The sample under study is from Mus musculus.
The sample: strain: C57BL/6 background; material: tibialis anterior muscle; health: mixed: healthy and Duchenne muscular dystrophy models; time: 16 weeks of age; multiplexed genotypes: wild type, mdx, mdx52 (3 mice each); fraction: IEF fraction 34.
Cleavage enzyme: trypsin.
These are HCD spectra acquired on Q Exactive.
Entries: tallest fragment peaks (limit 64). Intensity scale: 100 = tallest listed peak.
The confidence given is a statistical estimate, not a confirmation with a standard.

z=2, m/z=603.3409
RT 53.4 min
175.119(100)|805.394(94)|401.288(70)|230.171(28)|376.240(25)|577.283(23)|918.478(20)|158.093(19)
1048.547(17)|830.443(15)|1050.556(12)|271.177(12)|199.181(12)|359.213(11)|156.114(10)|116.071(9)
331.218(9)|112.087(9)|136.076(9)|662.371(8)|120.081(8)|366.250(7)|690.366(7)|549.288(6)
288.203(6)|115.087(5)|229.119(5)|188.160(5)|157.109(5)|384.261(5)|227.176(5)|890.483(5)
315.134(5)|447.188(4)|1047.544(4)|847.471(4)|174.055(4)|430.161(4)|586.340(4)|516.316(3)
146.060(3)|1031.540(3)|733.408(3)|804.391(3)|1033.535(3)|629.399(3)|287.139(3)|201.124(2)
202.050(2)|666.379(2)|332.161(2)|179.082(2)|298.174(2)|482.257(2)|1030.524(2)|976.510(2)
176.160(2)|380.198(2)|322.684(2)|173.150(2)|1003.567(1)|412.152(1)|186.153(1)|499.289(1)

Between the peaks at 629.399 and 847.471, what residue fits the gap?
The residue matching the gap of 218.072 is tryptophan (W) with dioxidation, residue mass 218.069.

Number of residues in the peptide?
It has 7 residues.

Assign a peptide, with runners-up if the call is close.
[+229.1629]-EW[+31.9898]LDLLR [90%]

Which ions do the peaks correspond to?
imm R-NH3 = 112.087, y1-H2O+ = 157.109, y1-NH3+ = 158.093, y1+ = 175.119, internal LL-CO = 199.181, internal LD-CO = 201.124, internal LL = 227.176, internal LD = 229.119, tag ion = 230.171, y2-NH3+ = 271.177, y2+ = 288.203, a1+ = 331.218, internal W[+31.9898]L = 332.161, b1+ = 359.213, y3-NH3+ = 384.261, y3+ = 401.288, internal W[+31.9898]LD = 447.188, y4-NH3+ = 499.289, y4+ = 516.316, a2+ = 549.288, b2+ = 577.283, y5+ = 629.399, a3+ = 662.371, b3+ = 690.366, b4+ = 805.394, y6-NH3+ = 830.443, y6+ = 847.471, a5+ = 890.483, b5+ = 918.478

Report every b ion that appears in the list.
b1, b2, b3, b4 and b5.

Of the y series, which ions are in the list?
y1, y2, y3, y4, y5 and y6.